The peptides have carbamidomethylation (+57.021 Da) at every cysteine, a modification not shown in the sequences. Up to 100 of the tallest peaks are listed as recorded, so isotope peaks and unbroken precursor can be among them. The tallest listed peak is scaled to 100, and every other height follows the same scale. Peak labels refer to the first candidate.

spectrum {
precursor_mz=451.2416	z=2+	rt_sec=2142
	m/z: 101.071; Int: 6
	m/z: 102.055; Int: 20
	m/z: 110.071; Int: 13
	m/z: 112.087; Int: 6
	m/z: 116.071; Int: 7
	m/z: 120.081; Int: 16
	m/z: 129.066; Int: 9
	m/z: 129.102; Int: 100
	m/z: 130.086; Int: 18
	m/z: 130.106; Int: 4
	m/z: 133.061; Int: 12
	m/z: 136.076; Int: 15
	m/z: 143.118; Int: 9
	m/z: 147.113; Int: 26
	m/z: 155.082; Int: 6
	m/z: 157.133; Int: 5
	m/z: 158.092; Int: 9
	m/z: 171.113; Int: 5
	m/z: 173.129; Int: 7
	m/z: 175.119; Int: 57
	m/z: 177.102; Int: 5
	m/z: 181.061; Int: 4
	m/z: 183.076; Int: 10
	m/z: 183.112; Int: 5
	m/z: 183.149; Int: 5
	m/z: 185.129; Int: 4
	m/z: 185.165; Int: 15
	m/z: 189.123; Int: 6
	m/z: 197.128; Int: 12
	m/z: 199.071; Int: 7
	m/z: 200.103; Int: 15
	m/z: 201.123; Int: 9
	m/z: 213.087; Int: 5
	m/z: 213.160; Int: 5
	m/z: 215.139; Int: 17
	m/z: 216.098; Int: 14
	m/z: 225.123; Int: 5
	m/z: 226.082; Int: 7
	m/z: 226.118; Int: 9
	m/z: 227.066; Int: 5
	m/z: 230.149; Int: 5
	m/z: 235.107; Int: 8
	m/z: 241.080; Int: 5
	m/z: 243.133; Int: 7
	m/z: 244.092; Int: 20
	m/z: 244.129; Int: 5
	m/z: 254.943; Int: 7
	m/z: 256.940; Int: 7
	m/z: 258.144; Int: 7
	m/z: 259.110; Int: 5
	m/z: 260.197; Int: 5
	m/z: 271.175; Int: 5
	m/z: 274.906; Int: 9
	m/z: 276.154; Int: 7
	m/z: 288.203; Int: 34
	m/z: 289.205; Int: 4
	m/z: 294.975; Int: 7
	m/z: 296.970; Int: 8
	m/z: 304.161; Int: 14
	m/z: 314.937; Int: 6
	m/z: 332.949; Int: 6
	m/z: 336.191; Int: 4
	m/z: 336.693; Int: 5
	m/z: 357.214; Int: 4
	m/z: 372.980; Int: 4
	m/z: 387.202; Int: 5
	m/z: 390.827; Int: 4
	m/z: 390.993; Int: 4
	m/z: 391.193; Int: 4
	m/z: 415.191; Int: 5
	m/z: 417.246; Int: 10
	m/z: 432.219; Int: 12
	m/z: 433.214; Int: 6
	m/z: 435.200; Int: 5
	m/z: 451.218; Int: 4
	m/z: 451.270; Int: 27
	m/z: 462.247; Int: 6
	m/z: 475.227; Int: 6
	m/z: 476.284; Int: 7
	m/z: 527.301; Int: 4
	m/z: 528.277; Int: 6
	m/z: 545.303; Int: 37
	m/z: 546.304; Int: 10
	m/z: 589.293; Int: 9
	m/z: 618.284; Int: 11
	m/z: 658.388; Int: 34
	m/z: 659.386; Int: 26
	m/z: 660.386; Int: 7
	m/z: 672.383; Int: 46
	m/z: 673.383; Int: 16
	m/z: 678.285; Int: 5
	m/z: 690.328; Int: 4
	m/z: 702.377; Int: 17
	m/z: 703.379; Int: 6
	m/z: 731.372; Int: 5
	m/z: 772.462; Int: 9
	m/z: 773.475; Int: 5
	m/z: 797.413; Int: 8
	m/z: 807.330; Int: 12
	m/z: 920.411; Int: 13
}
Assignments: 101.071 = immonium Q; 102.055 = immonium E; 112.087 = immonium R-NH3; 158.092 = y1-NH3; 175.119 = y1; 216.098 = a2; 226.082 = b2-H2O; 227.066 = b2-NH3; 244.092 = b2; 304.161 = y2; 415.191 = y3-NH3; 432.219 = y3; 528.277 = y4-NH3; 545.303 = y4; 546.304 = y4 13C; 658.388 = y5; 659.386 = y5 13C; 660.386 = y5 13C2
Peptide: NELLQER, probability 95%
Modified residues: none; Chemical formula: C37H64N12O14; Calculated mass: 900.4665 Da; Precursor mass error: +2.4 ppm; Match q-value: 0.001; Protein match: Cingulin-like protein 1 (CGNL1, Q0VF96); Organism: Homo sapiens; Measured neutral mass: 900.469 Da

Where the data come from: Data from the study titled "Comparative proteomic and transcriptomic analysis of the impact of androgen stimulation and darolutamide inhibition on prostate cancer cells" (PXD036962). The sample originates from Homo sapiens. The sample: strain: VCaP; material: prostate cancer cell line. enzyme=trypsin. Spectra were recorded on Q Exactive Plus using HCD fragmentation.